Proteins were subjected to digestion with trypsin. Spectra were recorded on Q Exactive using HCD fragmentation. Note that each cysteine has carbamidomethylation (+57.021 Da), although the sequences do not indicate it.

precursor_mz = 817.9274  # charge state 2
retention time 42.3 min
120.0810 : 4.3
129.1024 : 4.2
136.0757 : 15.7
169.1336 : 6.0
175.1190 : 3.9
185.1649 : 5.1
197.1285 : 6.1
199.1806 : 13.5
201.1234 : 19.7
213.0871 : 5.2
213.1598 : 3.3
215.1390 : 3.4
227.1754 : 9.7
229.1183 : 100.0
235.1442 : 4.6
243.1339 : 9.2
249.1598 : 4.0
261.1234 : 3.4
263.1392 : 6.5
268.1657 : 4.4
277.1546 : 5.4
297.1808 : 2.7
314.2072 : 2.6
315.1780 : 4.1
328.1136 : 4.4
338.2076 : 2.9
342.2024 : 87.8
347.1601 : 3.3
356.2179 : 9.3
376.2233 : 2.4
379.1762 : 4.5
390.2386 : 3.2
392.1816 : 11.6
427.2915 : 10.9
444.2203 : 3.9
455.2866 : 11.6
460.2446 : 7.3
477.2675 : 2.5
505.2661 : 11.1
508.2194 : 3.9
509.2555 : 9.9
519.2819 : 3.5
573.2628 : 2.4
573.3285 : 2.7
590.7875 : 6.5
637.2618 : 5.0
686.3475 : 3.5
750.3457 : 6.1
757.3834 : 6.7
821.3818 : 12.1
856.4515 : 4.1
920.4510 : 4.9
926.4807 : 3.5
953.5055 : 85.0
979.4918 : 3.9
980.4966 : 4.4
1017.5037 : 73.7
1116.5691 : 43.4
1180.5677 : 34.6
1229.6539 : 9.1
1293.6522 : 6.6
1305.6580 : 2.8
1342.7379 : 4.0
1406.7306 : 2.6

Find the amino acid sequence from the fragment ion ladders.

For the precursor at m/z 817.9274 in charge state 2+, the neutral mass is 1633.840 Da.

y series from the C-terminal end, starting value H2O + H+ (19.018):
y1 175.1190: +156.1012 = R
y3 379.1762: +204.0572 = a gap that may be G + M(+15.99) (this step gives no order)
y4 508.2194: +129.0432 = E
y5 637.2618: +129.0424 = E
y6 750.3457: +113.0839 = L/I
y7 821.3818: +71.0361 = A
y8 920.4510: +99.0692 = V
y9 1017.5037: +97.0527 = P
y10 1180.5677: +163.0640 = Y
y11 1293.6522: +113.0845 = L/I
y12 1406.7306: +113.0784 = L/I
From the last y ion to the intact peptide (MH+): 228.12 = a gap that may be D + L/I, or E + V (this step gives no order)

Take a proton (1.007) as the start and read the b series from the N-terminus:
b2 229.1183: +228.1110 = a gap that may be D + L/I, or E + V, or M + P (this step gives no order)
b3 342.2024: +113.0841 = L/I
b4 455.2866: +113.0842 = L/I

Putting the steps together: (228.1110 Da)LLYPVALEE(204.0572 Da)R. This is not a full sequence. L stands for leucine or isoleucine, which have the same mass.

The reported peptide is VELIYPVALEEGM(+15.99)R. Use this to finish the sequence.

Gap 228.1110 -> VE (228.111)
Gap 204.0572 -> GM(+15.99) (204.057)
Whole peptide: calculated 1633.839 Da, measured 1633.840.

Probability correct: 0.99
Matched peaks:
b2	229.1183
b3	342.2024
y9-CH4SO	953.5055
y9	1017.5037
y10-CH4SO	1116.5691
y10	1180.5677
a2	201.1234
Imm-Y	136.0757
internal LI-CO	199.1806
y7	821.3818
b4	455.2866
a4	427.2915
y9++	509.2555
internal LI	227.1754
internal ELI	356.2179
internal EL	243.1339
y11-CH4SO	1229.6539
y7-CH4SO	757.3834
y11	1293.6522
y10++	590.7875
y6	750.3457
internal PV	197.1285
internal PV-CO	169.1336
internal IY	277.1546
y5	637.2618
y8	920.4510
y3	379.1762
internal PVA	268.1657
y3-CH4SO	315.1780
y8-CH4SO	856.4515
y12-CH4SO	1342.7379
internal IY-CO	249.1598
y4-CH4SO	444.2203
y1	175.1190
y4	508.2194
internal ELIY	519.2819
y6-CH4SO	686.3475
internal YP	261.1234
internal EL-CO	215.1390
internal LIY	390.2386
internal ELI-H2O	338.2076
y12	1406.7306
a3	314.2072
y5-CH4SO	573.2628